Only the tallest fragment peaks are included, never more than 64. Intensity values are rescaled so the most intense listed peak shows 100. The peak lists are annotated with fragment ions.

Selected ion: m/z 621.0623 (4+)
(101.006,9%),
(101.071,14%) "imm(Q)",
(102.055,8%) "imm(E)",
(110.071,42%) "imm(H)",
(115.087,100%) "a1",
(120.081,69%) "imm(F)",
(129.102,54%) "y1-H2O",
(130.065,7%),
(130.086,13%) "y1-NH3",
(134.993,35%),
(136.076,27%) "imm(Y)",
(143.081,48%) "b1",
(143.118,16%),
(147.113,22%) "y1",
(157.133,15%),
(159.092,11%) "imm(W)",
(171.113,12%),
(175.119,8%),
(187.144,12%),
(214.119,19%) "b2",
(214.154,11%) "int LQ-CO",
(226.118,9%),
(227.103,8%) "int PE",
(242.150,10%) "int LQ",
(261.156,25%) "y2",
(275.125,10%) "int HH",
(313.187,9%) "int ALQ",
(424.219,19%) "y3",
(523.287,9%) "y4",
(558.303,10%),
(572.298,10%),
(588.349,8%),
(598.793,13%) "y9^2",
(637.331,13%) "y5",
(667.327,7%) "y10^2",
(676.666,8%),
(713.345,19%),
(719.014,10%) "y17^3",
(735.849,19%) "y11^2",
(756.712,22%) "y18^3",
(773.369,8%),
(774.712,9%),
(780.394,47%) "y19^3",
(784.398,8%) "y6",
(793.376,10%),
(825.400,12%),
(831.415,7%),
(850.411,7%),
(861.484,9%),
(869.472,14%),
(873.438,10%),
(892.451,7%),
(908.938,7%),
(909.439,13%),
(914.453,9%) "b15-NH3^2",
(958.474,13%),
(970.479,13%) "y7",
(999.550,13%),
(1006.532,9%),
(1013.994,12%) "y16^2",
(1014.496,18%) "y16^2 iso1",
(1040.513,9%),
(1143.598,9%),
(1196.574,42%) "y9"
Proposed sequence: [+43.0058]-VALQAEKLDHHPEWFNVYNK, probability 99%
Error: -1.4 ppm
Bonds covered: 14 of 19
From protein: Pterin-4-alpha-carbinolamine dehydratase (PCBD1, P61457)

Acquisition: Species of origin: Homo sapiens. Recorded for this sample: run type: fraction series; material: ureter tissue; clinical group: healthy; extract: whole tissue protein extract, OFFGel isoelectric focusing prefractionation, tryptic digest; method: Q Exactive, 120 min reversed-phase gradient, DDA; fraction: OFFGel fraction 7. For digestion, trypsin was used. Fragmentation mode: HCD.